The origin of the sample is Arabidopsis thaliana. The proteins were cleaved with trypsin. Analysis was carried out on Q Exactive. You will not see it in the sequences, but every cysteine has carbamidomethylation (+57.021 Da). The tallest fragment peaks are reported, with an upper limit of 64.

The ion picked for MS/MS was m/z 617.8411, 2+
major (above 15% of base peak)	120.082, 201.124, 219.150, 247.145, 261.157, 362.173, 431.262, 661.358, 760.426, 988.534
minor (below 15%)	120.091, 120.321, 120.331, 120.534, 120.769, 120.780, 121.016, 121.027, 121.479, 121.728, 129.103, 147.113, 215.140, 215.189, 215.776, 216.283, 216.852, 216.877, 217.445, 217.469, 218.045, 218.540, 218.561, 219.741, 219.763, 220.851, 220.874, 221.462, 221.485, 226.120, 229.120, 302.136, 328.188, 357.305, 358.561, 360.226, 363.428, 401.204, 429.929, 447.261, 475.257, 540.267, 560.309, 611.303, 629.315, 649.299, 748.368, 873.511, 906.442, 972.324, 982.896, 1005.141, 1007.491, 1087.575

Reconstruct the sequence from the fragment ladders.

Charge 2+ and m/z 617.8411 put the neutral mass of the precursor at 1233.668 Da.

Starting from water plus a proton (19.018), the y series reads from the C-terminus:
y1 147.113: +128.095 = K
y2 261.157: +114.044 = N
y3 360.226: +99.069 = V
y4 431.262: +71.036 = A
y5 560.309: +129.047 = E
y6 661.358: +101.049 = T
y7 760.426: +99.068 = V
y8 873.511: +113.085 = L/I
y9 988.534: +115.023 = D
Last y -> MH+ (whole peptide): 246.14 = a gap, perhaps F + V

In the b series, reading runs from the N-terminus and begins at a proton (1.007):
b2 247.145: +246.138 = a gap, perhaps F + V
b3 362.173: +115.028 = D
b4 475.257: +113.084 = L/I

Partial sequence: [246.138]DLVTEAVNK. Read L as L or I.

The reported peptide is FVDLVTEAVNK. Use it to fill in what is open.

246.138: FV, 246.137 by calculation
Peptide mass: 1233.661 Da (calculated).

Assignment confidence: 0.99
Ion assignments:
y1 147.113
y2 261.157
y3 360.226
y4 431.262
y5 560.309
y6 661.358
y7 760.426
y8 873.511
y9 988.534
b2 247.145
b3 362.173
b4 475.257
y1-H2O 129.103
a2 219.150
a4 447.261
int(VT) 201.124
int(DL) 229.120
int(TEA) 302.136
int(VDL) 328.188
int(VTEA) 401.204
immonium F 120.082